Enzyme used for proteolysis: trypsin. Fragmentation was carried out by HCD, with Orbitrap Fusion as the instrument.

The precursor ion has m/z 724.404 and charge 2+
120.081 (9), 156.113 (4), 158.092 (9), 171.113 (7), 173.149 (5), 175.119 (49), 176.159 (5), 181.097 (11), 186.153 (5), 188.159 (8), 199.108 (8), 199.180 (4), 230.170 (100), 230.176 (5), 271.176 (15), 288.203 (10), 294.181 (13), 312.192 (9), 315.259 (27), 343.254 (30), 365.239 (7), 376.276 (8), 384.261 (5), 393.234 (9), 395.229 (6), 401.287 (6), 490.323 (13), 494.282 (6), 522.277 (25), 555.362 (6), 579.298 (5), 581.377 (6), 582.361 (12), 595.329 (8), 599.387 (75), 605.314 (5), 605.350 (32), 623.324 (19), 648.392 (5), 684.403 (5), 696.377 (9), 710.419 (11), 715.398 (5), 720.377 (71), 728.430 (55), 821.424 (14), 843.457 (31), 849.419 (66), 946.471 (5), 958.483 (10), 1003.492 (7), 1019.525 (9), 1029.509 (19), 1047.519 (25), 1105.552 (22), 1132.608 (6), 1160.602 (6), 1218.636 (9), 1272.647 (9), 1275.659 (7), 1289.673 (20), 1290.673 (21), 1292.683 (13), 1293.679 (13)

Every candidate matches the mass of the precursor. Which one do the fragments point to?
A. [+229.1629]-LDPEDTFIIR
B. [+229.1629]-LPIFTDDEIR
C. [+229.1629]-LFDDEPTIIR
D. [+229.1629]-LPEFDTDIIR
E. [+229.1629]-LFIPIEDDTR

Answer: C ([+229.1629]-LFDDEPTIIR). Totals of matched b and y ions: 7 for A, 5 for B, 16 for C, 7 for D and 5 for E.

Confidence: 99%
Identified fragments: 175.119 y(1) +R, 288.203 y(2) +I, 401.287 y(3) +I, 599.387 y(5) +PT, 728.430 y(6) +E, 843.457 y(7) +D, 958.483 y(8) +D, 1105.552 y(9) +F, 343.254 b(1) +[+229.1629]-L, 490.323 b(2) +F, 605.350 b(3) +D, 720.377 b(4) +D, 849.419 b(5) +E, 946.471 b(6) +P, 1047.519 b(7) +T, 1160.602 b(8) +I, 158.092 y(1)-NH3, 271.176 y(2)-NH3, 384.261 y(3)-NH3, 581.377 y(5)-H2O, 582.361 y(5)-NH3, 710.419 y(6)-H2O, 1029.509 b(7)-H2O, 315.259 a(1), 821.424 a(5), 1019.525 a(7), 1132.608 a(8), 715.398 precursor-H2O²⁺, 171.113 PT-CO internal, 181.097 PT-H2O internal, 199.108 PT internal, 294.181 PTI-H2O internal, 312.192 PTI internal, 120.081 immonium F, 230.170 whole tag